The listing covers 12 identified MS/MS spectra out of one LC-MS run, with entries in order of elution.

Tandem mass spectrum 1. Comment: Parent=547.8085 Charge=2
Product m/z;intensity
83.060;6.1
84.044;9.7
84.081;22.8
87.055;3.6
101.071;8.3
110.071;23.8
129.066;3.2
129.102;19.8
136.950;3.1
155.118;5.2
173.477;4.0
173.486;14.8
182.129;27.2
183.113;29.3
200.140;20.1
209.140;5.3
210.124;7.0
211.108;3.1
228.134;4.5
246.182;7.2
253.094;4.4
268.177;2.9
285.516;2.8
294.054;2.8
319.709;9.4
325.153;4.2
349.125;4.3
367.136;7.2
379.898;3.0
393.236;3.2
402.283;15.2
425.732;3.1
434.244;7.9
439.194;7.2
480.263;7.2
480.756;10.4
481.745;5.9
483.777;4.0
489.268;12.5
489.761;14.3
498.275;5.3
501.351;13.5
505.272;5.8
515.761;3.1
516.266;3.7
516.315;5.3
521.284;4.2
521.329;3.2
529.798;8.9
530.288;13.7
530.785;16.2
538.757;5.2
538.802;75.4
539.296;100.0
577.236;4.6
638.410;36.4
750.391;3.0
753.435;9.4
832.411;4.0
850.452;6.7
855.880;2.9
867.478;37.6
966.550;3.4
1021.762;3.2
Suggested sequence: QVNDHVRKV (confidence 99%)
Order not fixed by the main ion series: none
Labelled peaks: 84.044 Imm-Q-17; 84.081 Imm-K-17; 87.055 Imm-N; 101.071 a1; 110.071 Imm-H; 200.140 a2; 210.124 b2-18; 211.108 b2-17; 228.134 b2; 246.182 y2; 253.094 internal DH; 319.709 y5^2; 325.153 b3-17; 367.136 internal NDH; 393.236 internal HVR; 402.283 y3; 425.732 y7-17^2; 434.244 y7^2; 439.194 b4-18; 480.263 b8-18^2; 480.756 b8-17^2; 483.777 y8^2; 489.268 b8^2; 501.351 y4; 521.329 internal HVRK; 538.802 prec-18^2; 539.296 prec-17^2; 577.236 b5-17; 638.410 y5; 753.435 y6; 832.411 b7-17; 850.452 y7-17; 867.478 y7; 966.550 y8

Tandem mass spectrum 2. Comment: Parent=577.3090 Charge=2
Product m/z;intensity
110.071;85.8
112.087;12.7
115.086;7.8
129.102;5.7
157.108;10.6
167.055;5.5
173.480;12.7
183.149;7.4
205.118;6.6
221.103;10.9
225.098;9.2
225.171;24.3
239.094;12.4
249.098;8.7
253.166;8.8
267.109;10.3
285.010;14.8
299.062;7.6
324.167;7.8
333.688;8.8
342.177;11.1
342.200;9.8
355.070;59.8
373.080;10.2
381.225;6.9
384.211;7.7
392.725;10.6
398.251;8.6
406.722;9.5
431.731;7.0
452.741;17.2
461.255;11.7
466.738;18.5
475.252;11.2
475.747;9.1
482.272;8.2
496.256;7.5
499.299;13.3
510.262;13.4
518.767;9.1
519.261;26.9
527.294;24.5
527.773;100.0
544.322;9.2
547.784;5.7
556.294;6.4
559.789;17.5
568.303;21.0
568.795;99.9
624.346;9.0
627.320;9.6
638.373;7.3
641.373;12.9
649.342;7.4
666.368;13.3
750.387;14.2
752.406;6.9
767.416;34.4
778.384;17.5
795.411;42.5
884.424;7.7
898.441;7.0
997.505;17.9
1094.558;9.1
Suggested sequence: RLQEREHSV (confidence 99%)
Order not fixed by the main ion series: none
Labelled peaks: 110.071 Imm-H; 112.087 Imm-R-17; 205.118 y2; 225.098 internal HS; 249.098 internal EH-18; 253.166 b2-17; 267.109 internal EH; 324.167 y3-18; 333.688 b5-17^2; 342.177 y3; 342.200 b5^2; 381.225 b3-17; 398.251 b3; 406.722 b6^2; 466.738 b7-17^2; 475.252 b7^2; 499.299 a4; 510.262 b4-17; 518.767 b8^2; 527.294 b4; 568.303 prec-18^2; 568.795 prec-17^2; 627.320 y5; 666.368 b5-17; 795.411 b6-17; 884.424 y7; 997.505 y8

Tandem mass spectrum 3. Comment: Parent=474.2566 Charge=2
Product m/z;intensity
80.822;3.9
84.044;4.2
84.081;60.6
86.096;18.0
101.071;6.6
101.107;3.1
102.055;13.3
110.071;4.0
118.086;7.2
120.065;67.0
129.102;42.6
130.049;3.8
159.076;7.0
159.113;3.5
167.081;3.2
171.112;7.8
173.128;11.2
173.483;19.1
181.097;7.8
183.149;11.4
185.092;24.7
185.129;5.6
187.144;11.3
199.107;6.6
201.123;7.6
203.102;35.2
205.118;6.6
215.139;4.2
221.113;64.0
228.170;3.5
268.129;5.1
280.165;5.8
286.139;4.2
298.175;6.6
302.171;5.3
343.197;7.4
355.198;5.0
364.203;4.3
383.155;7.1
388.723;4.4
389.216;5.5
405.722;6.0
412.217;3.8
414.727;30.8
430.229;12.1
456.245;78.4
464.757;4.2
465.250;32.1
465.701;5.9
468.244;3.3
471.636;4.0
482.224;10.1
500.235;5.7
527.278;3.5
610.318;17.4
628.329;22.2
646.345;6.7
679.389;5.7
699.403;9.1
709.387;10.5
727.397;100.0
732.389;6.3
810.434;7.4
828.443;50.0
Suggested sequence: KVDSPTVTT (confidence 99%)
Order not fixed by the main ion series: K1-V2
Labelled peaks: 84.081 Imm-K-17; 101.107 a1; 102.055 y1-18; 120.065 y1; 167.081 internal SP-18; 171.112 internal PT-28; 173.128 internal TV-28; 181.097 internal PT-18; 185.092 internal SP; 199.107 internal PT; 201.123 internal TV; 203.102 y2-18; 221.113 y2; 228.170 b2; 268.129 internal SPT-18; 280.165 internal PTV-18; 286.139 internal SPT; 298.175 internal PTV; 302.171 y3-18; 343.197 b3; 355.198 b7-18^2; 364.203 b7^2; 405.722 b8-18^2; 412.217 b4-18; 414.727 b8^2; 430.229 b4; 465.250 prec-18^2; 527.278 b5; 610.318 b6-18; 628.329 b6; 699.403 a7; 709.387 b7-18; 727.397 b7; 810.434 b8-18; 828.443 b8

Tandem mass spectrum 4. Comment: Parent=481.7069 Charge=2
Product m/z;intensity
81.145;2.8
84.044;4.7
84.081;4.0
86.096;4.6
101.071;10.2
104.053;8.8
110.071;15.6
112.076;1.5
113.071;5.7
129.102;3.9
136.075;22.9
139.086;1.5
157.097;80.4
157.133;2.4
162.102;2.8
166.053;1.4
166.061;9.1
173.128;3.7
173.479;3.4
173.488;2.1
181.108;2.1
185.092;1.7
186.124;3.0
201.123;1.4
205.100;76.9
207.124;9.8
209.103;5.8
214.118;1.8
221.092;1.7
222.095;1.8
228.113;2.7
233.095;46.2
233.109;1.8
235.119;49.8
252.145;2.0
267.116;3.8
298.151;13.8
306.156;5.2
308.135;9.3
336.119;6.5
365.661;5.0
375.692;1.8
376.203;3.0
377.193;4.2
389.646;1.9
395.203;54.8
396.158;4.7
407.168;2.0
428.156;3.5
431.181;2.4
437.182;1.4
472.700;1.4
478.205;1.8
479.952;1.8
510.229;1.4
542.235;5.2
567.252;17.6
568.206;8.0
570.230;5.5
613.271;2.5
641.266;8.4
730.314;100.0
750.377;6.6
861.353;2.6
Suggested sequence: TMYGDPHAA (confidence 99%)
Order not fixed by the main ion series: H7-A8
Labelled peaks: 104.053 Imm-M; 110.071 Imm-H; 136.075 Imm-Y; 181.108 internal HA-28; 205.100 a2; 207.124 internal PH-28; 209.103 internal HA; 221.092 internal YG; 233.095 b2; 235.119 internal PH; 298.151 y3; 306.156 internal PHA; 336.119 internal YGD; 365.661 y7^2; 377.193 y4-18; 395.203 y4; 396.158 b3; 407.168 internal GDPH; 431.181 y8^2; 437.182 b8^2; 472.700 prec-18^2; 510.229 y5; 567.252 y6; 568.206 b5; 730.314 y7; 861.353 y8

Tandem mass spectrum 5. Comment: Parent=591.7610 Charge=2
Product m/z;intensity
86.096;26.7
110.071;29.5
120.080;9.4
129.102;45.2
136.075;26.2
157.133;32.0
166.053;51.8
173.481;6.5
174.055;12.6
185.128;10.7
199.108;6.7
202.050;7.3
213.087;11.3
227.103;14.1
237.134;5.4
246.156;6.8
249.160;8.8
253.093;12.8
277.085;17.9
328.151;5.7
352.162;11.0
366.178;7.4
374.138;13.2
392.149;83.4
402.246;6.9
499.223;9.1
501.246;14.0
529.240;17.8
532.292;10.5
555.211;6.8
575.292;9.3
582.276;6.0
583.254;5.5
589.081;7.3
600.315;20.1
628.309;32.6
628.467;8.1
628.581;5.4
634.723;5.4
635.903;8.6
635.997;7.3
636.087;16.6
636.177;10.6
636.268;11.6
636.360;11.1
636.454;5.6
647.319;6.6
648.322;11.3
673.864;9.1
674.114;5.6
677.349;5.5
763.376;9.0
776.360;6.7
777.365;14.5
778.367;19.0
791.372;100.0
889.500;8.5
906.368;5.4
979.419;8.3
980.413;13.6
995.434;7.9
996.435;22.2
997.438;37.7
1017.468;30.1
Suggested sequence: YLDHVYPEM(+15.99) (confidence 99%)
Order not fixed by the main ion series: Y1-L2, D3-H4, P7-E8
Labelled peaks: 86.096 Imm-L/I; 110.071 Imm-H; 136.075 Imm-Y; 166.053 y1; 199.108 internal PE-28; 227.103 internal PE; 237.134 internal HV; 249.160 a2; 253.093 internal DH; 277.085 y2-18; 328.151 y3-64; 352.162 internal DHV; 366.178 internal LDH; 374.138 y3-18; 392.149 y3; 501.246 a4; 529.240 b4; 555.211 y4; 600.315 a5; 628.309 b5; 636.268 y5-18; 763.376 a6; 791.372 b6; 906.368 y7; 1017.468 b8

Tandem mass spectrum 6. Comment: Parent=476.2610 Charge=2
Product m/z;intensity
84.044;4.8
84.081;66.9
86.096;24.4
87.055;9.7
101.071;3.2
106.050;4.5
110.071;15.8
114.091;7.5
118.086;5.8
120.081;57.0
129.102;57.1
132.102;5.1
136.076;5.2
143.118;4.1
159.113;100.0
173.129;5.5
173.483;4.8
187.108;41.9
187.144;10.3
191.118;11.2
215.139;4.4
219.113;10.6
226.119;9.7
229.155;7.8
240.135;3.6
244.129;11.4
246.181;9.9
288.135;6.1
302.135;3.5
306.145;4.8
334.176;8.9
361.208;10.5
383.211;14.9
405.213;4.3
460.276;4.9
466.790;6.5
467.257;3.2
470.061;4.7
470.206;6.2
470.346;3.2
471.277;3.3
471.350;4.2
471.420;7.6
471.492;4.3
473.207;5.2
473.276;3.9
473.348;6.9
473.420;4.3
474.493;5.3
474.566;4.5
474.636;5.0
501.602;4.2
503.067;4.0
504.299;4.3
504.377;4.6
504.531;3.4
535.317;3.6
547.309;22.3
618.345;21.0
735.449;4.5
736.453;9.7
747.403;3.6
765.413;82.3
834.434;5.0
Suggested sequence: SVFASVDKV (confidence 99%)
Order not fixed by the main ion series: S1-V2
Labelled peaks: 84.081 Imm-K-17; 118.086 y1; 120.081 Imm-F; 159.113 a2; 187.108 b2; 191.118 internal FA-28; 219.113 internal FA; 229.155 y2-17; 244.129 internal DK; 246.181 y2; 288.135 internal FAS-18; 302.135 internal SVD; 306.145 internal FAS; 334.176 b3; 361.208 y3; 383.211 y7^2; 405.213 b4; 460.276 y4; 467.257 prec-18^2; 547.309 y5; 618.345 y6; 747.403 y7-18; 765.413 y7; 834.434 b8

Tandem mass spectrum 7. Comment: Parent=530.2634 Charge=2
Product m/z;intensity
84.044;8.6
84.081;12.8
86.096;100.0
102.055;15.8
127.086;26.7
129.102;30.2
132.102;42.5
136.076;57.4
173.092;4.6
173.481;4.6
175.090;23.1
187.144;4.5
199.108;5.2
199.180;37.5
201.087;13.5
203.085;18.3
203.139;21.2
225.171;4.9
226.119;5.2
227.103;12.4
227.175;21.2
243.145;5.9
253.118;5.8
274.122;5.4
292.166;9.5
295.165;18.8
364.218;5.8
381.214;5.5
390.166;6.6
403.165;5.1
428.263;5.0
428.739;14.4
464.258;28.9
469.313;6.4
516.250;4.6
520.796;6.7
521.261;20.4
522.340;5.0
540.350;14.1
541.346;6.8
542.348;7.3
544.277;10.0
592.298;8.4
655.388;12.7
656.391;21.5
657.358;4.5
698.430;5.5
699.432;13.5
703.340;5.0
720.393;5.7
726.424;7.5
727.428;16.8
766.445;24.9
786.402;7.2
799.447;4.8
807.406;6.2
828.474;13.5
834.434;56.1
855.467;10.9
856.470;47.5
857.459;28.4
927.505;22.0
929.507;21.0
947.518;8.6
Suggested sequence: AMAEIYKYA (confidence 99%)
Order not fixed by the main ion series: A1-M2, Y8-A9
Labelled peaks: 84.044 Imm-E-18; 84.081 Imm-K-17; 86.096 Imm-L/I; 102.055 Imm-E; 136.076 Imm-Y; 175.090 a2; 203.085 b2; 253.118 y2; 274.122 b3; 381.214 y3; 403.165 b4; 516.250 b5; 521.261 prec-18^2; 544.277 y4; 657.358 y5; 786.402 y6; 807.406 b7
Probably co-isolated: LLNKAPEYL [z=2] - 132.102 y1; 227.175 b2; 295.165 y2; 469.313 b4; 540.350 b5; 592.298 y5; 720.393 y6; 766.445 b7; 834.434 y7; 929.507 b8; 947.518 y8

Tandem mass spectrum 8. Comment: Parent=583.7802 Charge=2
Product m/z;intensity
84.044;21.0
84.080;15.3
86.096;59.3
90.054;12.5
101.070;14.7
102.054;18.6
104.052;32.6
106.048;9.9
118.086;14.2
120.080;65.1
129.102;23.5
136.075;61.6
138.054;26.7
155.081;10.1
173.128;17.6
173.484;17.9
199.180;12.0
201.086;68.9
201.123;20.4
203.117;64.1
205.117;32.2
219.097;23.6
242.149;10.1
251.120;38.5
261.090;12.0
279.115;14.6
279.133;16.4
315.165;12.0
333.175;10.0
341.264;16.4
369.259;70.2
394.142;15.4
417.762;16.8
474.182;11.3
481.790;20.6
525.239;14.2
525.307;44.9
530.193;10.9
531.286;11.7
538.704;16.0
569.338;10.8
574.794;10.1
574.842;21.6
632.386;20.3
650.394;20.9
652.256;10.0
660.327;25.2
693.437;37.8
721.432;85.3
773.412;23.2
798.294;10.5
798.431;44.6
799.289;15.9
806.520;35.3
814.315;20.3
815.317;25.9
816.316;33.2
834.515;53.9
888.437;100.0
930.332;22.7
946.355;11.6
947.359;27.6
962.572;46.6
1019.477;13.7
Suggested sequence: FMDIEREQV (confidence 99%)
Order not fixed by the main ion series: R6-Q8
Labelled peaks: 84.044 Imm-E-18; 86.096 Imm-L/I; 101.070 Imm-Q; 102.054 Imm-E; 104.052 Imm-M; 118.086 y1; 120.080 Imm-F; 251.120 a2; 279.115 b2; 394.142 b3; 525.239 b8^2; 531.286 y4; 660.327 y5; 773.412 y6; 888.437 y7; 1019.477 y8
Probably co-isolated: RVLPPSALQSV [z=2] - 205.117 y2; 333.175 y3; 369.259 b3; 650.394 b6; 721.432 b7; 798.431 y8; 834.515 b8; 962.572 b9

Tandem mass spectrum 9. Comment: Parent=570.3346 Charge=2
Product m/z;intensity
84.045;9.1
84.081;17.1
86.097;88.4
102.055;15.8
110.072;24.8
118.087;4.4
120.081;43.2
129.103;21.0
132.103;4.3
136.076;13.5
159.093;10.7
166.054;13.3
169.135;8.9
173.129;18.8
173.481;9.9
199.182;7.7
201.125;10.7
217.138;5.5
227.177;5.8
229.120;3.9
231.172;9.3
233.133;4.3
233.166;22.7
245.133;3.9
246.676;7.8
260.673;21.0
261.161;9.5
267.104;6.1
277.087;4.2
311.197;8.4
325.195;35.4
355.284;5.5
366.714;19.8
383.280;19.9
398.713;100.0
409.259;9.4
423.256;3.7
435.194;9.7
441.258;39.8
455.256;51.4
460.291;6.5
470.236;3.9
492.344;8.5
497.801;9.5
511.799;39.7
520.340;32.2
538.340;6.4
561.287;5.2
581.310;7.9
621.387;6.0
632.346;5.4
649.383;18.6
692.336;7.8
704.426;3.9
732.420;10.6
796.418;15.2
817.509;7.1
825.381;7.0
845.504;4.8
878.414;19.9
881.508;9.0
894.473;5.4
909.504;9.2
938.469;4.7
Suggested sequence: RLLHEM(+15.99)ILV (confidence 99%)
Order not fixed by the main ion series: R1-L3
Labelled peaks: 84.045 Imm-E-18; 86.097 Imm-L/I; 102.055 Imm-E; 110.072 Imm-H; 118.087 y1; 199.182 internal LL-28; 227.177 internal LL; 231.172 y2; 260.673 b4^2; 277.087 internal EM(+15.99); 325.195 b5^2; 355.284 a3; 383.280 b3; 398.713 b6^2; 455.256 b7^2; 492.344 a4; 511.799 b8^2; 520.340 b4; 538.340 prec-64^2; 621.387 a5; 649.383 b5; 732.420 b6-64; 796.418 b6; 845.504 b7-64; 881.508 a7; 909.504 b7

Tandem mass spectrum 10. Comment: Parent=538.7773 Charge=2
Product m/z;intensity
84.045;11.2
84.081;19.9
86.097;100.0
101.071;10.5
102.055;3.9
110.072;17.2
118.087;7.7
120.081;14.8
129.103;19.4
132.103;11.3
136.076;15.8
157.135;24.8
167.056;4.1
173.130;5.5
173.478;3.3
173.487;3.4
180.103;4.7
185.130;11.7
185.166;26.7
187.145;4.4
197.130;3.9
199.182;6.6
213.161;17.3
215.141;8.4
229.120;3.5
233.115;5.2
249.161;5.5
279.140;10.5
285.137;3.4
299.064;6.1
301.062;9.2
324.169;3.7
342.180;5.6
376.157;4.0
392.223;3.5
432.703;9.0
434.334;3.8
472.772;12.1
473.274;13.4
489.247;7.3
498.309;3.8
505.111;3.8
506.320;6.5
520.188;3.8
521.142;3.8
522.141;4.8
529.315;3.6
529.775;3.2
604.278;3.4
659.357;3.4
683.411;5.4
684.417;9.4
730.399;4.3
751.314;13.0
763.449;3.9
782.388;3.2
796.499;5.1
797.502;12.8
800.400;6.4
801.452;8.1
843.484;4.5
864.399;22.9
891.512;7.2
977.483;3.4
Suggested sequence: VLLM(+15.99)DFHSV (confidence 99%)
Order not fixed by the main ion series: H7-S8
Labelled peaks: 86.097 Imm-L/I; 110.072 Imm-H; 118.087 y1; 120.081 Imm-F; 185.166 a2; 213.161 b2; 285.137 internal FH; 324.169 y3-18; 342.180 y3; 376.157 y6^2; 432.703 y7^2; 489.247 y4; 529.775 prec-18^2; 604.278 y5; 751.314 y6; 800.400 y7-64; 864.399 y7; 977.483 y8

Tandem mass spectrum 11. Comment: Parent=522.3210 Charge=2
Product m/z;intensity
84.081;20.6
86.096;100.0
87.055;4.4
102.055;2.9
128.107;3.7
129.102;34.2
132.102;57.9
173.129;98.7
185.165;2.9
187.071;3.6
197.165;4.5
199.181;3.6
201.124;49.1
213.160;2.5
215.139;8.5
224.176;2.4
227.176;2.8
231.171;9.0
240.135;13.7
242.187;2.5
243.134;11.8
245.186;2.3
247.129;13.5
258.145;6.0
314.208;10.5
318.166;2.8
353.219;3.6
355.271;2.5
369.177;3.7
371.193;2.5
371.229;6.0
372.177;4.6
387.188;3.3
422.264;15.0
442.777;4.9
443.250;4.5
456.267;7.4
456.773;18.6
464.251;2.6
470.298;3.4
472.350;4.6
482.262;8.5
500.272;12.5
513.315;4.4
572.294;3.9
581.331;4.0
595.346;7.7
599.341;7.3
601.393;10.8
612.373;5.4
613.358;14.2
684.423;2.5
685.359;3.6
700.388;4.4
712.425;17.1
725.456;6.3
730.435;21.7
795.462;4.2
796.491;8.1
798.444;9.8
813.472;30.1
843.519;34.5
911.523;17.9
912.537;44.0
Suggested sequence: SLLEEKLVL (confidence 99%)
Order not fixed by the main ion series: S1-L2
Labelled peaks: 84.081 Imm-K-17; 86.096 Imm-L/I; 102.055 Imm-E; 132.102 y1; 173.129 a2; 199.181 internal LL-28; 201.124 b2; 213.160 y2-18; 215.139 internal LE-28; 227.176 internal LL; 231.171 y2; 240.135 internal EK-18; 243.134 internal LE; 258.145 internal EK; 314.208 b3; 353.219 internal EKL-18; 369.177 internal EEK-18; 371.229 internal EKL; 372.177 internal LEE; 387.188 internal EEK; 422.264 y7^2; 443.250 b4; 456.773 b8^2; 470.298 internal EKLV; 472.350 y4; 500.272 internal LEEK; 513.315 prec-18^2; 572.294 b5; 601.393 y5; 700.388 b6; 712.425 y6-18; 730.435 y6; 795.462 b7-18; 813.472 b7; 843.519 y7; 912.537 b8
Probably co-isolated: KLLQEIADL [z=2] - 242.187 b2; 247.129 y2; 318.166 y3; 355.271 b3; 612.373 b5; 725.456 b6; 796.491 b7; 911.523 b8

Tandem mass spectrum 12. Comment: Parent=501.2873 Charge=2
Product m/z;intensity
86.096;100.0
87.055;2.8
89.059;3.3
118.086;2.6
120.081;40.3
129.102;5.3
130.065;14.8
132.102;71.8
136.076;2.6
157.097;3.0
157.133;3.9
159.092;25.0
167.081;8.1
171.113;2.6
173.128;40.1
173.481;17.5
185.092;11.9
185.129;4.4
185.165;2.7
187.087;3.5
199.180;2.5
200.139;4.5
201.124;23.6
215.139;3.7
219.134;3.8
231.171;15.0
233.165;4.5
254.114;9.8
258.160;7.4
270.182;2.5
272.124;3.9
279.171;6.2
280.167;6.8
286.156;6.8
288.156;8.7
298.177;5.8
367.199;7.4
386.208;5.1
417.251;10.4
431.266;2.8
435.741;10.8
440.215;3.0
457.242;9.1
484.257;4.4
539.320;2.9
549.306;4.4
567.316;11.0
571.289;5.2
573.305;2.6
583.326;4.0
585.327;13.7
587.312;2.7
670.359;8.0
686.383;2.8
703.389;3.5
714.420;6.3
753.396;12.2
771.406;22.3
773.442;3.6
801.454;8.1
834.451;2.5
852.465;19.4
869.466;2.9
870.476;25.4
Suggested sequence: SLSPSIWVI (confidence 99%)
Order not fixed by the main ion series: S1-L2, P4-I6
Labelled peaks: 86.096 Imm-L/I; 132.102 y1; 157.097 internal SP-28; 159.092 Imm-W; 167.081 internal SP-18; 173.128 a2; 185.092 internal SP; 201.124 b2; 231.171 y2; 254.114 internal SPS-18; 258.160 internal WV-28; 272.124 internal SPS; 280.167 internal LSP-18; 286.156 internal WV; 288.156 b3; 298.177 internal LSP; 367.199 b4-18; 417.251 y3; 484.257 internal PSIW; 567.316 b6-18; 583.326 internal PSIWV; 585.327 b6; 714.420 y6; 753.396 b7-18; 771.406 b7; 801.454 y7; 852.465 b8-18; 870.476 b8

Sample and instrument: Sample origin: Homo sapiens. Recorded for this sample: run type: fraction series; strain: SK-N-MC expressing HLA-A*02:01; material: cells; health: Ewing sarcoma; treatment: interferon gamma; dose: 100 IU/mL; time: 24 h; extract: HLA class I peptides (bb7.2 immunoprecipitation); fraction: 9. Note that the peptides were measured with no protease digestion. For these measurements the instrument was Orbitrap Fusion and fragmentation was done by HCD.